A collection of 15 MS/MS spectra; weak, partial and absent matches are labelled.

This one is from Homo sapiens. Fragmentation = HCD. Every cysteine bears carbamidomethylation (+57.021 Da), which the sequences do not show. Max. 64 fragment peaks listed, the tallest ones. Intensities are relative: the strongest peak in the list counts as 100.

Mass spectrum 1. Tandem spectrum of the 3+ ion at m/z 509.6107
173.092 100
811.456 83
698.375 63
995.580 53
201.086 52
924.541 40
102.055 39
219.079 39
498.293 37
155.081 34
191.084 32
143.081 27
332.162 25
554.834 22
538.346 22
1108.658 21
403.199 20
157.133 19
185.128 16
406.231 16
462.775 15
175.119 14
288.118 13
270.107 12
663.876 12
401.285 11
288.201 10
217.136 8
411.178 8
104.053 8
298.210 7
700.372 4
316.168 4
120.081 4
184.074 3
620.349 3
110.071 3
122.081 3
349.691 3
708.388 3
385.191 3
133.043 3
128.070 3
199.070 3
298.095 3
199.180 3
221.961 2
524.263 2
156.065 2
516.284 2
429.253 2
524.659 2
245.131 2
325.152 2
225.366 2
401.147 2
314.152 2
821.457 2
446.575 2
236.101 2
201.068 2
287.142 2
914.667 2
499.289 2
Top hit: AESMLAILCHILR (99%)
Precursor mass error: -0.4 ppm | Intensity explained: 88% | Species: Homo sapiens | Neutral mass: 1525.810 Da | Stretches of unproven order: A1-E2
Explained peaks:
102.06	imm. E
104.05	imm. M
110.07	imm. H
133.04	imm. C(cam)
157.13	internal-LA-CO
173.09	a2
175.12	y1
185.13	internal-LA
191.08	internal-SM-CO
201.07	internal-SM-H2O
201.09	b2
217.14	internal-ML-CO
219.08	internal-SM
245.13	internal-ML
270.11	b3-H2O
288.12	b3
288.20	y2
298.10	internal-CH
298.21	internal-LAI
314.15	internal-SML-H2O
316.17	internal-MLA
332.16	internal-SML
349.69	y5^2+
401.15	b4-H2O
401.29	y3
403.20	internal-SMLA
406.23	y6^2+
411.18	internal-LCH
429.25	internal-MLAI
462.78	y7^2+
498.29	y8^2+
524.26	internal-ILCH
538.35	y4
554.83	y9^2+
620.35	y10^2+
663.88	y11^2+
698.38	y5
811.46	y6
924.54	y7
995.58	y8
1108.66	y9

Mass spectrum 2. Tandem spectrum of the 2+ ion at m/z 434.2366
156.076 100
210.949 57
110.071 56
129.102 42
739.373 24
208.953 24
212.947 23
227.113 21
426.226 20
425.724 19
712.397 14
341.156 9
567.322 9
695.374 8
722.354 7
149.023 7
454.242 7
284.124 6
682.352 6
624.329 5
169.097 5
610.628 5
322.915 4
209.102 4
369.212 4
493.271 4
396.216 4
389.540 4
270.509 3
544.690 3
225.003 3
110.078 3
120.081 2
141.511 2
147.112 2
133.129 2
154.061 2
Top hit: KGDLLNAH (99%)
Precursor mass error: -2.7 ppm | Intensity explained: 60% | Species: Homo sapiens | Neutral mass: 866.459 Da | Stretches of unproven order: none
Explained peaks:
110.07	imm. H
156.08	y1
169.10	b2-NH3
209.10	y2-H2O
227.11	y2
284.12	b3-NH3
341.16	y3
425.72	p-NH3^2+
426.23	p-NH3^2+ iso1
454.24	y4
567.32	y5
624.33	b6-NH3
682.35	y6
695.37	b7-NH3
712.40	b7
739.37	y7

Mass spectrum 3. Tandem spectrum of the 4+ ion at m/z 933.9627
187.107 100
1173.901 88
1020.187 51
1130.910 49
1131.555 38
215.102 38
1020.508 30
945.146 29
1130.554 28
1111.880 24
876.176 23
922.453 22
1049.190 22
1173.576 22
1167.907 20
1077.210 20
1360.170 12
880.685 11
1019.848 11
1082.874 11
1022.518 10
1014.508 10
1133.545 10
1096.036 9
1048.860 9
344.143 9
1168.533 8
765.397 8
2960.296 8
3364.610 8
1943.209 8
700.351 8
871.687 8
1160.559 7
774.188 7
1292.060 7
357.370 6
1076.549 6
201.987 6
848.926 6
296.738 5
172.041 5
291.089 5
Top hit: DVEGSTSPQIGDKVEFSISDKQRPGQ(deam)QVATCVRL (20%) or DVEGSTSPQIGDKVEFSISDKQRPGQQ(deam)VATCVRL (20%) or DVEGSTSPQIGDKVEFSISDKQ(deam)RPGQQVATCVRL (20%)
Positional isomers that this scan does not fully resolve.
Neutral mass: 3731.822 Da
Explained peaks (top candidate):
187.11	a2
215.10	b2
344.14	b3
922.45	y16^2+
1019.85	y27^3+
1022.52	y18^2+
1048.86	y28^3+
1049.19	y28^3+ iso1
1096.04	y19^2+
1130.55	y31^3+
1160.56	y20^2+
1173.58	y32^3+
1173.90	y32^3+ iso1
1360.17	y24^2+

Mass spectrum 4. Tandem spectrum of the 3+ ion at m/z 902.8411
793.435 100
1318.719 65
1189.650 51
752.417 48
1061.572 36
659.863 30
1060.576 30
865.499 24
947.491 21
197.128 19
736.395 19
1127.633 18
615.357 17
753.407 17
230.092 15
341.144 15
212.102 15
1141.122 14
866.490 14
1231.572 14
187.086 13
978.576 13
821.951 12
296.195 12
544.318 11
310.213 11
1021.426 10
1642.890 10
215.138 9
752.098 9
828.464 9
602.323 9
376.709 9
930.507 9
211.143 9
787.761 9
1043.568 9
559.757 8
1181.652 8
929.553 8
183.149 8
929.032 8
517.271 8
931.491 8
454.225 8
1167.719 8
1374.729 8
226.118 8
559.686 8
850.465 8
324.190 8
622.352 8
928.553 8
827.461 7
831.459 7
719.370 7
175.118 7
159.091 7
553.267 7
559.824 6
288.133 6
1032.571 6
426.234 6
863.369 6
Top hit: ITIPPSILNNPNIPNEIIHALQAGR isolated at M+1 (90%)
Intensity explained: 50% | Species: Homo sapiens | Neutral mass: 2705.501 Da (M+1 peak) | Stretches of unproven order: I1-T2, P5-N10, P11-I13, P14-E16, L21-G24
Explained peaks:
175.12	y1
197.13	b2-H2O
215.14	b2
310.21	b3-H2O
341.14	internal-PNE
376.71	y7^2+
544.32	y5
615.36	y6
622.35	internal-PPSILN
659.86	y12^2+
752.42	y7
793.44	y22^3+
821.95	y15^2+
865.50	y8
978.58	y9
1141.12	y21^2+
1189.65	y22^2+
1318.72	y12
1642.89	y15

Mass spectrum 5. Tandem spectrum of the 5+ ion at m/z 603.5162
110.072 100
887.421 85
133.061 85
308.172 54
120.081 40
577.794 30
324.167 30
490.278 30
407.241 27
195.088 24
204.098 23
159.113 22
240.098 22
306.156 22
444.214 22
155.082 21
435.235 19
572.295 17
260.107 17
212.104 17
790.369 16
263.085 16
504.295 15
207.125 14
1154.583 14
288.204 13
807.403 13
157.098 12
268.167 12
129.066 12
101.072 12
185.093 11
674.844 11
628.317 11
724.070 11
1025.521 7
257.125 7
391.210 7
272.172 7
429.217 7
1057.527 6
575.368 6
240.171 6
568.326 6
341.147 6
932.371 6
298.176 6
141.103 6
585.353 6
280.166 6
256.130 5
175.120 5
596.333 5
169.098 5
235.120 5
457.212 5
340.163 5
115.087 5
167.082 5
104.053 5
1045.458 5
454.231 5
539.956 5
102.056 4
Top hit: SVHPASLDGHLPHPSLITPGLPSMHYPR (90%)
Precursor mass error: +1.8 ppm | Intensity explained: 57% | Species: Homo sapiens | Neutral mass: 3012.545 Da | Stretches of unproven order: S1-H3, P4-D8, G9-H13, P14-I17, G20-L21
Explained peaks:
104.05	imm. M
110.07	imm. H
155.08	internal-PG
157.10	internal-PS-CO
159.11	a2
167.08	internal-PS-H2O
169.10	b2-H2O
175.12	y1
185.09	internal-PS
195.09	internal-GH
235.12	y5^3+
256.13	internal-PAS
268.17	internal-PGL
272.17	y2
280.17	internal-PSL-H2O
298.18	internal-PSL
306.16	b3-H2O
308.17	internal-GHL
324.17	b3
429.22	internal-LPSM
435.24	y3
444.21	y7^2+
572.30	y4
577.79	y10^2+
628.32	y11^2+
674.84	b13^2+
790.37	y6
807.40	b8
887.42	y7
1057.53	y9
1154.58	y10

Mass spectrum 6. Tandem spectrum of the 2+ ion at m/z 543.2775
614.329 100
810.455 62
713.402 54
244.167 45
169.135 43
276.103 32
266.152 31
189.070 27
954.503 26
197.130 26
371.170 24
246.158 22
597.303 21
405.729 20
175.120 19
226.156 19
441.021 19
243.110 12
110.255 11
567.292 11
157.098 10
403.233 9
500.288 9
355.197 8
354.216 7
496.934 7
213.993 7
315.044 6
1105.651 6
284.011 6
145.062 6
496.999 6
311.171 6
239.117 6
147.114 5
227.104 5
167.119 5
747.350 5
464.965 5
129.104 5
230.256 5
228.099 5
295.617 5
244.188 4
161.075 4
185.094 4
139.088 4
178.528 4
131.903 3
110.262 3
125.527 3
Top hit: MGSPVNQQPK (99%)
Precursor mass error: +6.4 ppm | Intensity explained: 73% | Species: Homo sapiens | Neutral mass: 1084.540 Da | Stretches of unproven order: none
Explained peaks:
129.10	y1-H2O
145.06	internal-GS
147.11	y1
157.10	internal-SP-CO
161.08	a2
169.14	internal-PV-CO
185.09	internal-SP
189.07	b2
197.13	internal-PV
226.16	y2-H2O
243.11	internal-NQ
244.17	y2
276.10	b3
311.17	internal-PVN
354.22	y3-H2O
355.20	y3-NH3
371.17	internal-NQQ
405.73	y7^2+
500.29	y4
567.29	internal-PVNQQ
597.30	y5-NH3
614.33	y5
713.40	y6
810.46	y7
954.50	y9

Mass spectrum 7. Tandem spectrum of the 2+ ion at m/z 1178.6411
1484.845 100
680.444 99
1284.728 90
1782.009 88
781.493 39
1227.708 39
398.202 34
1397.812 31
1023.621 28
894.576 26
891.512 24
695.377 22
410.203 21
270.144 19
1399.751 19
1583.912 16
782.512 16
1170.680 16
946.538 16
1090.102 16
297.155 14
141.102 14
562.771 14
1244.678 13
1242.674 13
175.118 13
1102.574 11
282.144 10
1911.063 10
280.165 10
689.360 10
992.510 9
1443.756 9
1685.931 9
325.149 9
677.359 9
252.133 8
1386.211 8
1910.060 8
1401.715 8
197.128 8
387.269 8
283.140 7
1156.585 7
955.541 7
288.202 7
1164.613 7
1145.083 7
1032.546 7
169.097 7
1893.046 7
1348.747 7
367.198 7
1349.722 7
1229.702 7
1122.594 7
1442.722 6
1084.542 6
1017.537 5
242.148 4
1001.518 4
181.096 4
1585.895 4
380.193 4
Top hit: KMSVQPTVSLGGFEITPPVVLR isolated at M+1 (65%) or KMSVQ(deam)PTVSLGGFEITPPVVLR (20%)
The extra dalton could be deamidation or an isotope peak.
Species: Homo sapiens | Neutral mass: 2355.268 Da (M+1 peak)
Explained peaks (top candidate):
175.12	y1
197.13	internal-PV
288.20	y2
387.27	y3
680.44	y6
781.49	y7
891.51	y17^2+
894.58	y8
946.54	y18-H2O^2+
955.54	y18^2+
1023.62	y9
1170.68	y10
1227.71	y11
1284.73	y12
1397.81	y13
1484.85	y14
1583.91	y15
1782.01	y17
1893.05	y18-NH3
1910.06	y18
1911.06	y18 iso1

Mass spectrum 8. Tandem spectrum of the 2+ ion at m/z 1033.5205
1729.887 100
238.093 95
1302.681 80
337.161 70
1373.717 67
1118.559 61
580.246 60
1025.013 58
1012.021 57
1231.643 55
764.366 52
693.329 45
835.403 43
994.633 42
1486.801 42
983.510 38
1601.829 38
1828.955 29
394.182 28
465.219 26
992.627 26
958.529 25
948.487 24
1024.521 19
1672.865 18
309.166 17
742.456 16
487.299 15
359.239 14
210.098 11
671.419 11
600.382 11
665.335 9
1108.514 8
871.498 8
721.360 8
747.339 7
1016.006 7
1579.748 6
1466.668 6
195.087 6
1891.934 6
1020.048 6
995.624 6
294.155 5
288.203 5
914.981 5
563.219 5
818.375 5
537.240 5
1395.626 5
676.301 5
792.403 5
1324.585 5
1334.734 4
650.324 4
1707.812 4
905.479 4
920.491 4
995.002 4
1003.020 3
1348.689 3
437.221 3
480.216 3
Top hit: (carb)-GHVGADLAALCSEAALQAIR (99%)
Precursor mass error: -5.3 ppm | Intensity explained: 85% | Species: Homo sapiens | Neutral mass: 2065.026 Da | Stretches of unproven order: none
Explained peaks:
210.10	a2
238.09	b2
288.20	y2
294.16	internal-HVG
309.17	a3
337.16	b3
359.24	y3
394.18	b4
437.22	a5
465.22	b5
487.30	y4
580.25	b6
600.38	y5
665.34	a7
671.42	y6
693.33	b7
742.46	y7
764.37	b8
835.40	b9
871.50	y8
914.98	y18^2+
920.49	a10
948.49	b10
958.53	y9
983.51	y19^2+
1024.52	p-H2O^2+
1025.01	p-NH3^2+
1108.51	b11
1118.56	y10
1231.64	y11
1302.68	y12
1324.59	b13
1373.72	y13
1395.63	b14
1466.67	b15
1486.80	y14
1579.75	b16
1601.83	y15
1672.87	y16
1707.81	b17
1729.89	y17
1828.96	y18
1891.93	b19

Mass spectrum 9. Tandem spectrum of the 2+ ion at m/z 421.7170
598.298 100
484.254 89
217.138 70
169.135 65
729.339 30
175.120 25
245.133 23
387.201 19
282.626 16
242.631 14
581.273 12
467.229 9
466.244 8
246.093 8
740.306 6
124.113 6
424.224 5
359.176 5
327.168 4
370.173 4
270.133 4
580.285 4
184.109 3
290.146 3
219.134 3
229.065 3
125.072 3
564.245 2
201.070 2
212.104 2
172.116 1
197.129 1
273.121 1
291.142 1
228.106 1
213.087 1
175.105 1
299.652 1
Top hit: IMNPPDR (99%)
Precursor mass error: +9.3 ppm | Intensity explained: 78% | Species: Homo sapiens | Neutral mass: 841.419 Da | Stretches of unproven order: none
Explained peaks:
175.12	y1
184.11	internal-NP-CO
212.10	internal-NP
213.09	internal-PD
217.14	a2
242.63	y4^2+
245.13	b2
246.09	internal-MN
273.12	y2-NH3
290.15	y2
291.14	y5-NH3^2+
299.65	y5^2+
359.18	b3
370.17	y3-NH3
387.20	y3
466.24	y4-H2O
467.23	y4-NH3
484.25	y4
580.29	y5-H2O
581.27	y5-NH3
598.30	y5
729.34	y6

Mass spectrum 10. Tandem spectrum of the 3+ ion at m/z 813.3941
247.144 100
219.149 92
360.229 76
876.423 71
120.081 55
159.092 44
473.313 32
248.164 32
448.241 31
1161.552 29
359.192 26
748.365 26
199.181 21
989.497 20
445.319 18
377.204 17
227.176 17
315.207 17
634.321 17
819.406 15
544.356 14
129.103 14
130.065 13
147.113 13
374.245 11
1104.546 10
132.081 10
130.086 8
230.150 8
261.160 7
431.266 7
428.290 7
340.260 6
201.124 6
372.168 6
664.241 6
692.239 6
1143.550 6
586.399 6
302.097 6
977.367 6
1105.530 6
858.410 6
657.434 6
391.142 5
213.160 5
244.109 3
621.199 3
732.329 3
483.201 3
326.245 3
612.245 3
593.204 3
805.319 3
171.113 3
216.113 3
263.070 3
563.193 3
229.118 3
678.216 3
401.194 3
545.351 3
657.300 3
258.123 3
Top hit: FVIILADDM(ox)GWGDLGANWAETK (99%)
Precursor mass error: -0.8 ppm | Intensity explained: 83% | Species: Homo sapiens | Neutral mass: 2437.160 Da | Stretches of unproven order: F1-V2, D7-W11, G12-L14
Explained peaks:
120.08	imm. F
129.10	y1-H2O
130.09	y1-NH3
147.11	y1
159.09	imm. W
171.11	internal-LG
199.18	internal-II-CO
201.12	internal-DL-CO
213.16	internal-VI
216.11	y4-NH3^2+
219.15	a2
227.18	internal-II
229.12	internal-DL
230.15	y2-H2O
244.11	internal-GW
247.14	b2
248.16	y2
258.12	internal-WA
263.07	internal-DM(ox)
302.10	internal-ADD
326.25	internal-VII
340.26	internal-IIL
359.19	y3-H2O
360.23	b3
372.17	internal-ANW
377.20	y3
391.14	internal-M(ox)GW
445.32	a4
448.24	y4
473.31	b4
586.40	b5
634.32	y5
657.43	b6
748.37	y6
819.41	y7
858.41	y8-H2O
876.42	y8
1143.55	y11-H2O
1161.55	y11

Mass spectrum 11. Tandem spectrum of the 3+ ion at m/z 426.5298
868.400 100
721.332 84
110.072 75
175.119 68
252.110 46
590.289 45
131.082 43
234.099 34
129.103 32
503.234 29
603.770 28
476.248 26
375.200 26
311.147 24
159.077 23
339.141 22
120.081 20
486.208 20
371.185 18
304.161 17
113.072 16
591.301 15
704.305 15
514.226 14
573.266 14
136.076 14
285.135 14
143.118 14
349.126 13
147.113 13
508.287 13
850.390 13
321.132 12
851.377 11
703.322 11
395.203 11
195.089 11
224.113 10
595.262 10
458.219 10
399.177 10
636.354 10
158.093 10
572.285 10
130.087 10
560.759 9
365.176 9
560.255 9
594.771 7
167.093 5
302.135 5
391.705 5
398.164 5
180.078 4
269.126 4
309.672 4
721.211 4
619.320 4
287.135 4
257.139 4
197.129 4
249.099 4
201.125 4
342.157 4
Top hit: ASGGHFMNTAER (99%)
Precursor mass error: +4.5 ppm | Intensity explained: 70% | Species: Homo sapiens | Neutral mass: 1276.568 Da | Stretches of unproven order: none
Explained peaks:
110.07	imm. H
120.08	imm. F
131.08	a2
158.09	y1-NH3
159.08	b2
167.09	internal-GH-CO
175.12	y1
195.09	internal-GH
252.11	internal-GGH
257.14	internal-HF-CO
285.14	internal-HF
287.14	y2-NH3
302.14	internal-TAE
304.16	y2
339.14	internal-SGGH
342.16	internal-GHF
375.20	y3
399.18	internal-GGHF
476.25	y4
503.23	y8^2+
560.26	y10^2+
560.76	y10^2+ iso1
572.29	y5-H2O
573.27	y5-NH3
590.29	y5
594.77	y11-H2O^2+
595.26	y11-NH3^2+
603.77	y11^2+
703.32	y6-H2O
704.31	y6-NH3
721.33	y6
850.39	y7-H2O
851.38	y7-NH3
868.40	y7

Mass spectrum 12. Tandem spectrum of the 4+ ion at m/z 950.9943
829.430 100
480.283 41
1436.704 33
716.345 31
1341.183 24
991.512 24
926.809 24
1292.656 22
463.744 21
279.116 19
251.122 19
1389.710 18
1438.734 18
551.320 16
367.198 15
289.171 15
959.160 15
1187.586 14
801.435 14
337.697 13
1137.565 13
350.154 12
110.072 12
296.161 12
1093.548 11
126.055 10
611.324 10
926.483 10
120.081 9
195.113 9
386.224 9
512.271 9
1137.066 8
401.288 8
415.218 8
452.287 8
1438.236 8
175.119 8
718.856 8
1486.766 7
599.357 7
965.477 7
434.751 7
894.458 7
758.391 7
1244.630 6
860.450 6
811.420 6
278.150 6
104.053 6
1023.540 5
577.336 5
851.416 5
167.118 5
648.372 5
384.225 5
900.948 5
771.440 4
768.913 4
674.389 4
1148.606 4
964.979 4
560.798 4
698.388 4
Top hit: MFAPPTALPPPPPLTSGSLQVAGHPAGSTYSEQDILR (99%)
Precursor mass error: +6.2 ppm | Intensity explained: 79% | Species: Homo sapiens | Neutral mass: 3799.948 Da | Stretches of unproven order: M1-F2, P4-A7, P13-L14, G17-L19, A22-H24, P25-T29, S31-D34
Explained peaks:
104.05	imm. M
110.07	imm. H
120.08	imm. F
167.12	internal-PP-CO
175.12	y1
195.11	internal-PP
251.12	a2
278.15	internal-PPT-H2O
279.12	b2
296.16	internal-PPT
350.15	b3
367.20	internal-APPT
401.29	y3
480.28	internal-PPTAL
577.34	internal-PPTALP
599.36	internal-PPPPPL
716.35	b7
718.86	y13^2+
801.44	a8
811.42	b8-H2O
829.43	b8
851.42	y16^2+
860.45	y7
894.46	y26^3+
900.95	y17^2+
926.48	b9
926.81	y27^3+
959.16	y28^3+
964.98	y18^2+
965.48	y18^2+ iso1
991.51	y29^3+
1023.54	b10
1093.55	y21^2+
1137.07	y22^2+
1137.57	y22^2+ iso1
1187.59	y23^2+
1292.66	y25^2+
1341.18	y26^2+
1389.71	b29^2+
1436.70	y13
1438.24	y28^2+
1438.73	y28^2+ iso1
1486.77	y29^2+

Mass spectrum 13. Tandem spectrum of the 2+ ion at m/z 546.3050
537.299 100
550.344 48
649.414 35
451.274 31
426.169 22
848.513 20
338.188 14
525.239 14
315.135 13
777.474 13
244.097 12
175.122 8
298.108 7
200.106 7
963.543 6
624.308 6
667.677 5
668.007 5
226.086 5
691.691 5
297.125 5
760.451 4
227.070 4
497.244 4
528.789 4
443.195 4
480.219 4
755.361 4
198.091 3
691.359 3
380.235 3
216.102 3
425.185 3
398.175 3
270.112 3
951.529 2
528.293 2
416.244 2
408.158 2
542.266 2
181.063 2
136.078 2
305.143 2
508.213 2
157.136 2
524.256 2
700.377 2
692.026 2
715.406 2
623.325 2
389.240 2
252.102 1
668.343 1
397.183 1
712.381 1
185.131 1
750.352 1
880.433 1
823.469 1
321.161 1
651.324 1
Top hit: QDAQVVLYR (90%)
Precursor mass error: +16.8 ppm | Intensity explained: 84% | Neutral mass: 1090.595 Da | Stretches of unproven order: none
Explained peaks:
136.08	imm. Y
175.12	y1
200.11	internal-AQ
216.10	a2
226.09	b2-H2O
227.07	b2-NH3
244.10	b2
297.13	b3-H2O
298.11	b3-NH3
315.14	b3
321.16	y2-NH3
338.19	y2
389.24	y6^2+
416.24	y7-NH3^2+
425.19	b4-H2O
426.17	b4-NH3
443.20	b4
451.27	y3
524.26	b5-H2O
525.24	b5-NH3
537.30	p-H2O^2+
542.27	b5
550.34	y4
623.33	b6-H2O
624.31	b6-NH3
649.41	y5
760.45	y6-NH3
777.47	y6
848.51	y7
963.54	y8

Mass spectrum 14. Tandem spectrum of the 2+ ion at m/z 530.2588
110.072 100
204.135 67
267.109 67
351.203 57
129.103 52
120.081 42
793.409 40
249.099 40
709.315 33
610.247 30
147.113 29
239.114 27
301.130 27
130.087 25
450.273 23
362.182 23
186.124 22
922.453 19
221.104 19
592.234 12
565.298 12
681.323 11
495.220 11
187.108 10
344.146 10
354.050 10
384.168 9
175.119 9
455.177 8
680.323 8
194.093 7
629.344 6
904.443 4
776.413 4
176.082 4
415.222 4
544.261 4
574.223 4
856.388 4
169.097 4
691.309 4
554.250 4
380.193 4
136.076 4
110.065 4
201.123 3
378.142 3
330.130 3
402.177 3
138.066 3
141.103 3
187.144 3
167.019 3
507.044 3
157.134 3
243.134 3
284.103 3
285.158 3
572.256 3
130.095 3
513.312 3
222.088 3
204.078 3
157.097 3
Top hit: HELDDVFGK (99%)
Precursor mass error: -0.2 ppm | Intensity explained: 82% | Species: Homo sapiens | Neutral mass: 1058.503 Da | Stretches of unproven order: none
Explained peaks:
110.07	imm. H
120.08	imm. F
129.10	y1-H2O
130.09	y1-NH3
147.11	y1
186.12	y2-H2O
187.11	y2-NH3
204.14	y2
239.11	a2
243.13	internal-EL
249.10	b2-H2O
267.11	b2
330.13	internal-DDV
344.15	internal-LDD
351.20	y3
362.18	b3-H2O
380.19	b3
450.27	y4
495.22	b4
565.30	y5
592.23	b5-H2O
610.25	b5
680.32	y6
681.32	a6
691.31	b6-H2O
709.32	b6
793.41	y7
856.39	b7
904.44	y8-H2O
922.45	y8

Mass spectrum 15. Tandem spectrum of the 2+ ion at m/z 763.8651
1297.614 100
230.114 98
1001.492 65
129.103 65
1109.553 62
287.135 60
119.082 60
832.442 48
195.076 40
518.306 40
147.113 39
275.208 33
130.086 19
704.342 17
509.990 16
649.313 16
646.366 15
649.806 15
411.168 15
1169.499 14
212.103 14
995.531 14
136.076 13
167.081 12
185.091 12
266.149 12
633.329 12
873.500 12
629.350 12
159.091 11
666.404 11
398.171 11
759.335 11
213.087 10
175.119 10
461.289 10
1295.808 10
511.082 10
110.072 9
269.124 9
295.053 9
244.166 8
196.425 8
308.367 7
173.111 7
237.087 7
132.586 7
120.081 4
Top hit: TQGMNYWQGWKK (99%)
Precursor mass error: +1.3 ppm | Intensity explained: 59% | Neutral mass: 1525.716 Da | Stretches of unproven order: T1-Q2, N5-Y6
Explained peaks:
129.10	y1-H2O
130.09	y1-NH3
136.08	imm. Y
147.11	y1
159.09	imm. W
212.10	b2-H2O
213.09	b2-NH3
230.11	b2
269.12	b3-H2O
275.21	y2
287.14	b3
461.29	y3
518.31	y4
646.37	y5
649.31	y10^2+
832.44	y6
1109.55	y8
1297.61	y10